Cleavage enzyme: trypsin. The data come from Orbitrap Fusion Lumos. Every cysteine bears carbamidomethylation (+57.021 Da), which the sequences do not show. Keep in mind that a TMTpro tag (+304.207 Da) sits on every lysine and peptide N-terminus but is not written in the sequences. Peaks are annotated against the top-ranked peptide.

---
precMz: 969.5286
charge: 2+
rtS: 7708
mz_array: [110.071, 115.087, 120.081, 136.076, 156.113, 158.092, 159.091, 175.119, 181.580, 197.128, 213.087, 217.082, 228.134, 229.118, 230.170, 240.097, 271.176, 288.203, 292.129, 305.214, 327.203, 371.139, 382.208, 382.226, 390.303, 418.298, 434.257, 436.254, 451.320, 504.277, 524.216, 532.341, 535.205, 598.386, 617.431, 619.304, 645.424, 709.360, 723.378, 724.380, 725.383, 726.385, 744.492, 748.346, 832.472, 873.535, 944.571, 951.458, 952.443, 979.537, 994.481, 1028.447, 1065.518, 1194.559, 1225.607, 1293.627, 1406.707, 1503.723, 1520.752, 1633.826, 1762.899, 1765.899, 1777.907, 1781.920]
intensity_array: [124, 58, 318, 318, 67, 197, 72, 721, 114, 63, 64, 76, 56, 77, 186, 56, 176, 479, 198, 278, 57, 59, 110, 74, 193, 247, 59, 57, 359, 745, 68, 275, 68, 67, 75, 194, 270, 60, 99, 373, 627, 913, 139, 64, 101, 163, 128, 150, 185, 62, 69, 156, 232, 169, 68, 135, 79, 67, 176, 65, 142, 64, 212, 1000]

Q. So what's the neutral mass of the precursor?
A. 1937.043 Da, where the mass equals 2 times (m/z − 1.00728).

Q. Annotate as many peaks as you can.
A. [(175.12, "y1"), (288.20, "y2"), (504.28, "y4"), (619.30, "y5"), (748.35, "y6"), (994.48, "y8"), (1065.52, "y9"), (1194.56, "y10"), (1293.63, "y11"), (1406.71, "y12"), (1520.75, "y13"), (418.30, "b1"), (532.34, "b2"), (645.42, "b3"), (744.49, "b4"), (873.54, "b5"), (944.57, "b6"), (158.09, "y1-NH3"), (271.18, "y2-NH3"), (1503.72, "y13-NH3"), (1633.83, "b12-NH3"), (390.30, "a1"), (617.43, "a3"), (217.08, "int(SE)"), (228.13, "int(NL)"), (229.12, "int(VE)"), (327.20, "int(NLV)"), (120.08, "Imm-F"), (305.21, "whole tag")]

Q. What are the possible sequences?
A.
* LNLVEAFVEDSELR | 99%

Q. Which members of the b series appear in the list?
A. b1, b2, b3, b4, b5 and b6.

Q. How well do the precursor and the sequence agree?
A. Taking 969.5288 as the calculated m/z, the error equals -0.2 ppm.